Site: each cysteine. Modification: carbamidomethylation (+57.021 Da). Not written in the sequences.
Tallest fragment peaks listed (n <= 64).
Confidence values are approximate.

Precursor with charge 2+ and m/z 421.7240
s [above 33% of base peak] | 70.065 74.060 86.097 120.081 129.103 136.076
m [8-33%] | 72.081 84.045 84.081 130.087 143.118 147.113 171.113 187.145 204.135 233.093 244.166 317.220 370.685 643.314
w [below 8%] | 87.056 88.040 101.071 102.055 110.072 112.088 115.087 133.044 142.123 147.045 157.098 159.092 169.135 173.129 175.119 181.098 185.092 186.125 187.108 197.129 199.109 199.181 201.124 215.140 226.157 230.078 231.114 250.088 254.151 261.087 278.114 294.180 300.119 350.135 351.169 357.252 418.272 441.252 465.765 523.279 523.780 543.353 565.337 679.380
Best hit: YNFTIGK
Match probability: 99%
Modified residues: none; Error: +0.1 ppm; Intensity explained: 52%; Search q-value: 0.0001; Precursor neutral mass: 841.433 Da; Order not fixed by the main ion series: none
Assignments: imm L/I = 86.097; imm Y = 136.076; imm T = 74.060; imm F = 120.081; y1-H2O = 129.103; y1 = 147.113; y2 = 204.135; imm K-NH3 = 84.081; y1-NH3 = 130.087; y3 = 317.220; y2-H2O = 186.125; b2-NH3 = 261.087; b2 = 278.114; y5 = 565.337; y4-NH3++ = 201.124; imm N = 87.056; y6 = 679.380; y4 = 418.272; y2-NH3 = 187.108

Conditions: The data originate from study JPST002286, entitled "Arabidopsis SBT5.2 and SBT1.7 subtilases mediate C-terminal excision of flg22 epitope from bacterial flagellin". Apoplastic fluid or o-chlorophenol-extracted culture medium proteins (or gel pieces) reduced with TCEP, alkylated, Lys-C/trypsin digested, C18 desalted; flagellin digests extracted without trypsin. Nano-LC C18, Q Exactive DDA, HCD top10. Digest: trypsin. The measurements used Q Exactive as the mass spectrometer and HCD for fragmentation.